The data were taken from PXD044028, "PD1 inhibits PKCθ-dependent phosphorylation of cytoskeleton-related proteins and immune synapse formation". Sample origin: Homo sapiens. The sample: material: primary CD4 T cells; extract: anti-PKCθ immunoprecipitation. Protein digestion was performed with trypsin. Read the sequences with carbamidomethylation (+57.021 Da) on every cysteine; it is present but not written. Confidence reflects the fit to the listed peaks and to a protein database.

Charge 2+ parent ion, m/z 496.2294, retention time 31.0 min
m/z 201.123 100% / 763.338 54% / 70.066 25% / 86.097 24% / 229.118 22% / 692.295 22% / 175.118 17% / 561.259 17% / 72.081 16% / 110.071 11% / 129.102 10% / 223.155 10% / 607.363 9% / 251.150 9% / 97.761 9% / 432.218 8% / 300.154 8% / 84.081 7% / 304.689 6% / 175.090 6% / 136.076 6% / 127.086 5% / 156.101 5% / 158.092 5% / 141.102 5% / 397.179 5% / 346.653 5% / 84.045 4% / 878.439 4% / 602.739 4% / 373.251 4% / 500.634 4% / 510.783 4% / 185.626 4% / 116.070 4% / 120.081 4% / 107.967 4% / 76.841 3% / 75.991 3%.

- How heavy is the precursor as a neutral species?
  Using (m/z − 1.00728) × 2, the mass is 990.444 Da.

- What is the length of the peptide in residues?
  It contains 8 residues.

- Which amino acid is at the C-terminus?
  R, that is, arginine.

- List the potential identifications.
  DIAMEQER
How sure: near certain, 99%
Not ruled out: none

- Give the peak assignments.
  84.045 -> immonium E-H2O | 86.097 -> immonium L/I | 158.092 -> y1-NH3 | 175.118 -> y1 | 201.123 -> a2 | 229.118 -> b2 | 300.154 -> b3 | 346.653 -> y5++ | 432.218 -> y3 | 561.259 -> y4 | 692.295 -> y5 | 763.338 -> y6